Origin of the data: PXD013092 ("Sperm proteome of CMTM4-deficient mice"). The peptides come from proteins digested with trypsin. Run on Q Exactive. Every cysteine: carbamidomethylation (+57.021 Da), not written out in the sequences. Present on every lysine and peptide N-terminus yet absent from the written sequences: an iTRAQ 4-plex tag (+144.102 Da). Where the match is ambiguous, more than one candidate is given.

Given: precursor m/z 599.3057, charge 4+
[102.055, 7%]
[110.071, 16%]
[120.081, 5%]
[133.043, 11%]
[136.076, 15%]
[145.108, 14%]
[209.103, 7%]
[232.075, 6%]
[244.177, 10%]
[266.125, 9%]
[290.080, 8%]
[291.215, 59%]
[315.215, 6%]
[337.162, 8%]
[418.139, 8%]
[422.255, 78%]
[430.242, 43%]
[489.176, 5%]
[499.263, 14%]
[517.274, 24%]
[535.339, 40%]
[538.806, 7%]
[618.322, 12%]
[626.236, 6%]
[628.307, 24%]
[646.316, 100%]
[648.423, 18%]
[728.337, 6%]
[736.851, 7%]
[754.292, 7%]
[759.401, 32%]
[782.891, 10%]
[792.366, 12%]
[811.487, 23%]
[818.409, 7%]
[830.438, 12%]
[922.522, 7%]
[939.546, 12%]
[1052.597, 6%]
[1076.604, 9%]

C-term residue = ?
Lysine [K].

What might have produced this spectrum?
1. VADSELACEQAHQYLIMK, firm

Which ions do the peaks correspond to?
y1 291.22, y2 422.26, y3 535.34, y4 648.42, y5 811.49, y6 939.55, y7 1076.60, y7++ 538.81, y11++ 782.89, y12++ 818.41, b1 244.18, b2 315.22, b3 430.24, b4 517.27, b5 646.32, b6 759.40, b7 830.44, b12++ 728.34, b13++ 792.37, y6-NH3 922.52, b4-H2O 499.26, b5-H2O 628.31, a5 618.32, int. AH 209.10, int. AC 232.08, int. HQ 266.13, int. CE 290.08, int. QAH 337.16, int. CEQ 418.14, int. ACEQ 489.18, imm. E 102.06, imm. H 110.07, imm. C(cam) 133.04, imm. Y 136.08, whole tag 145.11

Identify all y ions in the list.
y1, y2, y3, y4, y5, y6, y7, y11 and y12.

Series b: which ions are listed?
b1, b2, b3, b4, b5, b6, b7, b12 and b13.